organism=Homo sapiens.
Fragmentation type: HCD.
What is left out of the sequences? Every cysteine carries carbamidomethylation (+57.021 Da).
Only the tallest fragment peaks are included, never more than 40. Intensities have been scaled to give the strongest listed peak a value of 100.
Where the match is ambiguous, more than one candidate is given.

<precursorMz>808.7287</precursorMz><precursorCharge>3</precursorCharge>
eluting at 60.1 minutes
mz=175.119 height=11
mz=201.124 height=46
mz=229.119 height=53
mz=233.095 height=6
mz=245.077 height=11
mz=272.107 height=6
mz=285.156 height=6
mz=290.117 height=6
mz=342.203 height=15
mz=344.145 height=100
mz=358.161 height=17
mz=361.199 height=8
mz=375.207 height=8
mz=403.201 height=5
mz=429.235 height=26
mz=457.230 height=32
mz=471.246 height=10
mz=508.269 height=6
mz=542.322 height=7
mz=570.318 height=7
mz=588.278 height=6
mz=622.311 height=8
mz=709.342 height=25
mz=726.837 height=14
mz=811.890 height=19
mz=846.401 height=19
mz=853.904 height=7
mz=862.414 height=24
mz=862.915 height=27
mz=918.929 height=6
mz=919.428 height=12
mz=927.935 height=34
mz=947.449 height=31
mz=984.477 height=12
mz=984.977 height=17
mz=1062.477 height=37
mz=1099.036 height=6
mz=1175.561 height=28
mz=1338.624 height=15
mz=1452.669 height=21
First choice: VEDLIMTGINYLDTHSNFWR, secure, 99%
Chemical formula: C109H162N28O33S; Precursor mass error: +2.6 ppm; Explained intensity: 97%; Bonds covered: 17 of 19; Neutral mass: 2423.164 Da; Order not shown by the fragments: V1-E2, G8-I9
Fragment matches: 175.119 [y_1] | 201.124 [a_2] | 229.119 [b_2] | 233.095 [int MT] | 245.077 [int ED] | 272.107 [int MTG-H2O] | 285.156 [int GIN] | 290.117 [int MTG] | 342.203 [int DLI] | 344.145 [b_3] | 358.161 [int EDL] | 361.199 [y_2] | 403.201 [int IMTG] | 429.235 [a_4] | 457.230 [b_4] | 471.246 [int EDLI] | 508.269 [y_3] | 542.322 [a_5] | 570.318 [b_5] | 622.311 [y_4] | 709.342 [y_5] | 726.837 [y_11^2+] | 811.890 [y_13^2+] | 846.401 [y_6] | 853.904 [y_14-NH3^2+] | 862.414 [y_14^2+] | 862.915 [y_14^2+ M+1] | 918.929 [y_15-H2O^2+] | 919.428 [y_15-NH3^2+] | 927.935 [y_15^2+] | 947.449 [y_7] | 984.477 [y_16^2+] | 984.977 [y_16^2+ M+1] | 1062.477 [y_8] | 1175.561 [y_9] | 1338.624 [y_10] | 1452.669 [y_11]